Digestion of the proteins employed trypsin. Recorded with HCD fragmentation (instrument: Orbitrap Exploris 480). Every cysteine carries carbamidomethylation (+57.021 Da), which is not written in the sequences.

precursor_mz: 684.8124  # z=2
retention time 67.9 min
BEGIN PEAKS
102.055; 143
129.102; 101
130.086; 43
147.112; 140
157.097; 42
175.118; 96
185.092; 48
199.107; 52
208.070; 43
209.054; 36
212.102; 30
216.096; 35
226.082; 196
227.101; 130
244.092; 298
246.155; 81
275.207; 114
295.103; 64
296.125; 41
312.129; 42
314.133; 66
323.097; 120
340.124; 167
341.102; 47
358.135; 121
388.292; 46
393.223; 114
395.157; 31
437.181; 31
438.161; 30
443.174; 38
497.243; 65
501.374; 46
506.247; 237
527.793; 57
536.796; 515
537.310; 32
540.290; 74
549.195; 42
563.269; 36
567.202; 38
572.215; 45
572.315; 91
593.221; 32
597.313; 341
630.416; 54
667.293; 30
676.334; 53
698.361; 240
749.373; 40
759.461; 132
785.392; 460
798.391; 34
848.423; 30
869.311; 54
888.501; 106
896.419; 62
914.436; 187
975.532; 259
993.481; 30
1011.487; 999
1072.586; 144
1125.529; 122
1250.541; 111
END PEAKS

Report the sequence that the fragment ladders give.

Precursor at m/z 684.8124 and 2+, hence neutral mass 1367.610 Da.

Reading the y ions from the C-terminus, with water plus a proton (19.018) as the start:
y1 175.118: +156.100 = R
y2 246.155: +71.037 = A
y3 393.223: +147.068 = F
y4 540.290: +147.067 = F
y5 597.313: +57.023 = G
y6 698.361: +101.048 = T
y7 785.392: +87.031 = S
y8 914.436: +129.044 = E
y9 1011.487: +97.051 = P
y10 1125.529: +114.042 = N
MH+ - last y ion: 243.09 = a gap that may be D + Q, or E + N, or G + W (this step gives no order)

b series | from N-terminus | start H+ (1.007):
b2 244.092: +243.085 = a gap that may be D + Q, or E + N, or G + W (this step gives no order)
b3 358.135: +114.043 = N

Result: [gap 243.085]NPESTGFFAR, incomplete where a mass is shown.

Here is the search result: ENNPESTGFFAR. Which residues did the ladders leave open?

243.085 = EN (calculated 243.086)
Whole peptide: calculated 1367.611 Da, measured 1367.610.

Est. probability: 99%
Annotation: 102.055 a1 | 175.118 y1 | 199.107 int(PE-CO) | 212.102 int(NP) | 216.096 a2 | 226.082 b2-H2O | 227.101 int(PE) | 244.092 b2 | 246.155 y2 | 296.125 int(PES-H2O) | 314.133 int(PES) | 340.124 b3-H2O | 358.135 b3 | 393.223 y3 | 437.181 b4-H2O | 438.161 b4-NH3 | 497.243 y9-H2O++ | 506.247 y9++ | 540.290 y4 | 563.269 y10++ | 567.202 b5-NH3 | 597.313 y5 | 698.361 y6 | 785.392 y7 | 896.419 y8-H2O | 914.436 y8 | 993.481 y9-H2O | 1011.487 y9 | 1125.529 y10